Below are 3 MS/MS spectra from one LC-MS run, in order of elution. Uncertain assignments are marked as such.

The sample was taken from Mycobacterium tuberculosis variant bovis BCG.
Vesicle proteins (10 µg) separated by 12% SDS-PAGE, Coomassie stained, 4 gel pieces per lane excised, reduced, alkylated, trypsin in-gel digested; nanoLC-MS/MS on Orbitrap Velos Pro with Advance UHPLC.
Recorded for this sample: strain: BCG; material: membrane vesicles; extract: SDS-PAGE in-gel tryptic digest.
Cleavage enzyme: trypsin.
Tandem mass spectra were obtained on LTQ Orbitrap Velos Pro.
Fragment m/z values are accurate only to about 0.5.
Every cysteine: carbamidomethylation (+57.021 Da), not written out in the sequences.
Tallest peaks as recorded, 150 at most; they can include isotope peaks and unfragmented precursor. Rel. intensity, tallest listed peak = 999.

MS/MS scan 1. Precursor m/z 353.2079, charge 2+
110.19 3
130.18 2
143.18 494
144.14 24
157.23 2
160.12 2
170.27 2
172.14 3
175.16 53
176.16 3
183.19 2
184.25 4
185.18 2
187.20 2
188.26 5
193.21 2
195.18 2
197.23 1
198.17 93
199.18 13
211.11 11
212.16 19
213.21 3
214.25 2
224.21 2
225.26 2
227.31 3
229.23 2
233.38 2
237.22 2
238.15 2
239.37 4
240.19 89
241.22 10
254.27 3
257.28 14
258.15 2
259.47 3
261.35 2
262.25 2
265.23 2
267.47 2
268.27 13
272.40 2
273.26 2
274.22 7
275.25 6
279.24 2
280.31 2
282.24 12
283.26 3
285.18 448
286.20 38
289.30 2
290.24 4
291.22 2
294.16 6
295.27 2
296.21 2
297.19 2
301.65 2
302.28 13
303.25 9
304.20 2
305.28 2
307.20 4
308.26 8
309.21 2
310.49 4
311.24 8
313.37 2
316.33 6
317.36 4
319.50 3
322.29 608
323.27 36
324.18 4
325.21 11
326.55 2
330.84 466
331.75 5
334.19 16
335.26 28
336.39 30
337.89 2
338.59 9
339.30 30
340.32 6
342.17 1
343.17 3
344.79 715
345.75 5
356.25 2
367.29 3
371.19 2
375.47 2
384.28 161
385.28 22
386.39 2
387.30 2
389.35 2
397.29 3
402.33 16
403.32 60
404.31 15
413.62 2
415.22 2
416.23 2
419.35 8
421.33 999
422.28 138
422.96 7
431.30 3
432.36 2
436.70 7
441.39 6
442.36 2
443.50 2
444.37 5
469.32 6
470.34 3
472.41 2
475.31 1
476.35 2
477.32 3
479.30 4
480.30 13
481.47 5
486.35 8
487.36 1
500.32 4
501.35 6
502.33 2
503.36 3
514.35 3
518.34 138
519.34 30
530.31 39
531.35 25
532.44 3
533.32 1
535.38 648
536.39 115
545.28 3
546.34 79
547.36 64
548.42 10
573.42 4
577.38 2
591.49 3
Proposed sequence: unassigned

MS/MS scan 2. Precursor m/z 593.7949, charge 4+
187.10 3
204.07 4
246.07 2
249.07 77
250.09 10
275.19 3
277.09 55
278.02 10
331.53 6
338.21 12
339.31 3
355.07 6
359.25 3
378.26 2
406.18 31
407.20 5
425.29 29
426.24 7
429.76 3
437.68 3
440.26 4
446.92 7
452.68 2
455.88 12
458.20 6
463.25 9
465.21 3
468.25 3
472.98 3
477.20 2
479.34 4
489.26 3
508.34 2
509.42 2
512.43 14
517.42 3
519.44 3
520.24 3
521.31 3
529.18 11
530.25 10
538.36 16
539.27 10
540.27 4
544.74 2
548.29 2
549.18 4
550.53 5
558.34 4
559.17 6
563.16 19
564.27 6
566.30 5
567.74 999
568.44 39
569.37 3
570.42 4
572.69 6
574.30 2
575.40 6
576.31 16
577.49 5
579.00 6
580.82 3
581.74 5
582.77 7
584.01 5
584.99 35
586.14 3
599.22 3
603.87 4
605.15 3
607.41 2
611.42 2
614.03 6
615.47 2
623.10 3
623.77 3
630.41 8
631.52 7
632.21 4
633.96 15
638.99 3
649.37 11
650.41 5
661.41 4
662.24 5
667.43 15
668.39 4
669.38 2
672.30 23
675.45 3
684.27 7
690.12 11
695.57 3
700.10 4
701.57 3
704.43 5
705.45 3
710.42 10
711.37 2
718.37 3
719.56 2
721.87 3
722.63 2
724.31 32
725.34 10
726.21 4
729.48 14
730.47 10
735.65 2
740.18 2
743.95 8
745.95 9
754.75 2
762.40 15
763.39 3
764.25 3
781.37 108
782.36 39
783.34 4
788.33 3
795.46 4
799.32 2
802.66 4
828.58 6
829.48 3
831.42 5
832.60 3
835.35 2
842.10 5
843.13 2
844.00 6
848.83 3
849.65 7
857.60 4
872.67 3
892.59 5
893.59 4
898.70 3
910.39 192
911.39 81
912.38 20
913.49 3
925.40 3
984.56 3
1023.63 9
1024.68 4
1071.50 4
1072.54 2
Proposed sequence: no peptide assigned

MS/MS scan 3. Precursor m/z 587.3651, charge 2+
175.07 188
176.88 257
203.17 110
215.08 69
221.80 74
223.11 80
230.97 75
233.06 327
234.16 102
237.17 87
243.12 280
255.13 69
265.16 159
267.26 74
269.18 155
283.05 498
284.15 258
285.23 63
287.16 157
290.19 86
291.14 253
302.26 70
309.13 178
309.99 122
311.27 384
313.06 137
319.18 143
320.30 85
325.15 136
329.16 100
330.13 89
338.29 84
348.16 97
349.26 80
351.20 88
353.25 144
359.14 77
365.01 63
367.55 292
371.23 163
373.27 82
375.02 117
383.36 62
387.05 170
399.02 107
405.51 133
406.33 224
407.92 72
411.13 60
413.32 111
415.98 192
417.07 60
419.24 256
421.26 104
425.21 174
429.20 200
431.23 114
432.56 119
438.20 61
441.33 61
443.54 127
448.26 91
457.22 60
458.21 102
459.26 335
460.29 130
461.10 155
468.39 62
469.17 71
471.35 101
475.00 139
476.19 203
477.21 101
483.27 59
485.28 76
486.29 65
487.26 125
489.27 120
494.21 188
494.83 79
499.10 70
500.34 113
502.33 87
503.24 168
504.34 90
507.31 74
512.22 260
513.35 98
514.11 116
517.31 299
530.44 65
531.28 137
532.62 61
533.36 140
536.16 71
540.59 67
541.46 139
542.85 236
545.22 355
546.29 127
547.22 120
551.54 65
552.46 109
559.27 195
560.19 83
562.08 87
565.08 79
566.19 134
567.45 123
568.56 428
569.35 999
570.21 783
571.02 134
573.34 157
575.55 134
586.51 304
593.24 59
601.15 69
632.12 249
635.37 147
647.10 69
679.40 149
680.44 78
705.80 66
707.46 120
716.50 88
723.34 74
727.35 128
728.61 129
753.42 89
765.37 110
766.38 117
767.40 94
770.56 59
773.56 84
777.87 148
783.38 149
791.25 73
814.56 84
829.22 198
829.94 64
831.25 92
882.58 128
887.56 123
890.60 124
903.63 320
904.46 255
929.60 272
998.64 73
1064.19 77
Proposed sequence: no peptide assigned